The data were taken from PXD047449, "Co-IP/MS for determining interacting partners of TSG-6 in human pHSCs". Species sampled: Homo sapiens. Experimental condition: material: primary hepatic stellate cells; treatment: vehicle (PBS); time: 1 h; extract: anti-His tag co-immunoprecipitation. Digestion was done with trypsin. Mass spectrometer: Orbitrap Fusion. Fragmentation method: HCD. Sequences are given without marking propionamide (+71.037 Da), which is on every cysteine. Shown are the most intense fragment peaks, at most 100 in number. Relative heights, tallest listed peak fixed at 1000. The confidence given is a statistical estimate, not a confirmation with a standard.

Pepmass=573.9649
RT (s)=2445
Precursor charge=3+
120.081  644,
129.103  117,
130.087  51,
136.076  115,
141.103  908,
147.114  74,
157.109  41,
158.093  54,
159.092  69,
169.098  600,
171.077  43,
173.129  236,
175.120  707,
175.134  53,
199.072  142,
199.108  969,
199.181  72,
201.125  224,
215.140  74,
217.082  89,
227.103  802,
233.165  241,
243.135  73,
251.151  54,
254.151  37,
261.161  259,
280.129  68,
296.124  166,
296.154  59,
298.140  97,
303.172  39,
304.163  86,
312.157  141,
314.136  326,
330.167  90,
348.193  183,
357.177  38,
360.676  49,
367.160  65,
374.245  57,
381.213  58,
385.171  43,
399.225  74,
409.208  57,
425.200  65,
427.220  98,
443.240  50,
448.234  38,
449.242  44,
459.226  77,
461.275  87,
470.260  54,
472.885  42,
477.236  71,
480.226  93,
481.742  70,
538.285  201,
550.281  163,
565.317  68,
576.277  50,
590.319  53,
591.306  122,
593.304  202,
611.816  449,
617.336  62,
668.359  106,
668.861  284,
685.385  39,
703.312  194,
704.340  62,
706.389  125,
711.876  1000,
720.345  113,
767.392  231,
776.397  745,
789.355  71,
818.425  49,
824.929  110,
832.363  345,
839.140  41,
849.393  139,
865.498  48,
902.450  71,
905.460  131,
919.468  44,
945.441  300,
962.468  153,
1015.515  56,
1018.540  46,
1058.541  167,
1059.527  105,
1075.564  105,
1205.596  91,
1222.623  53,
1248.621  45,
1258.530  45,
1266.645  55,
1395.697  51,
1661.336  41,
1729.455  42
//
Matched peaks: {"y1": 175.120, "y2": 304.163, "y4": 591.306, "y4^2+": 296.154, "y5": 720.345, "y5^2+": 360.676, "y6": 849.393, "y6^2+": 425.200, "y7": 962.468, "y7^2+": 481.742, "y8": 1075.564, "y8^2+": 538.285, "y9": 1222.623, "y9^2+": 611.816, "y10^2+": 668.359, "y11^2+": 711.876, "y12^2+": 776.397, "y13^2+": 824.929, "y13^3+": 550.281, "b2": 169.098, "b3": 298.140, "b4": 385.171, "y1-H2O": 157.109, "y1-NH3": 158.093, "y3-NH3": 443.240, "y5-NH3": 703.312, "y6-NH3": 832.363, "y7-NH3": 945.441, "y8-NH3": 1058.541, "y9-NH3": 1205.596, "y12-H2O^2+": 767.392, "b3-H2O": 280.129, "b4-H2O": 367.160, "a2": 141.103, "a4": 357.177, "internal-SL-CO": 173.129, "internal-ES-H2O": 199.072, "internal-PE-CO": 199.108, "internal-SL": 201.125, "internal-LE-CO": 215.140, "internal-ES": 217.082, "internal-PE": 227.103, "internal-LF-CO": 233.165, "internal-LE": 243.135, "internal-LF": 261.161, "internal-PES-H2O": 296.124, "internal-ESL-H2O": 312.157, "internal-PES": 314.136, "internal-ESL": 330.167, "internal-SLF": 348.193, "internal-LFL": 374.245, "internal-PESL": 427.220, "internal-SLFL": 461.275, "internal-ESLF": 477.236, "F immonium": 120.081}
Top hit: APESLFLLEEMRER (prob. 99%)
Modifications: none; Formula: C75H122N20O24S; Calculated monoisotopic mass: 1718.8662 Da; Mass error: +3.9 ppm; Matched intensity: 80%; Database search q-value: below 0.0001; Organism: Homo sapiens; Measured neutral mass: 1718.873 Da